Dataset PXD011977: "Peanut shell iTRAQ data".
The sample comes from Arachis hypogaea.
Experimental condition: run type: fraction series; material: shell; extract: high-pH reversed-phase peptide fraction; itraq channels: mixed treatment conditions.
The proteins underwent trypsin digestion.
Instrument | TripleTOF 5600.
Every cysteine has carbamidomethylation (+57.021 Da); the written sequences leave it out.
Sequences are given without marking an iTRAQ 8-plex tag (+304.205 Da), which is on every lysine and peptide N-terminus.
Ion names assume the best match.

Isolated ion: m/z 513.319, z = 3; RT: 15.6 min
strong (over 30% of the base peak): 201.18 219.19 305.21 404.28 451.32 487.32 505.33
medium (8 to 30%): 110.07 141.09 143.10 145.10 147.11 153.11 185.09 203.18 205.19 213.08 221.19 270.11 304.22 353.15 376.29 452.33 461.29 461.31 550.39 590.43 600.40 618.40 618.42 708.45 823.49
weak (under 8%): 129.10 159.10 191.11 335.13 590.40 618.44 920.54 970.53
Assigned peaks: y1 451.32; y2 550.39; y4 708.45; y5 823.49; y6 920.54; b1 404.28; b2 505.33; b3 618.42; b2-H2O 487.32; b3-H2O 600.40; b7-H2O 970.53; a1 376.29; a3 590.43; internal-PDG 270.11
Candidates:
#1 VTLPDGTVK, 99%
PTMs: only the fixed ones
Formula: C55[13C]14H120N16[15N]2O20
Theoretical neutral mass: 1536.9337 Da
Intensity explained: 52%
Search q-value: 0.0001
Order taken from the database: G6-T7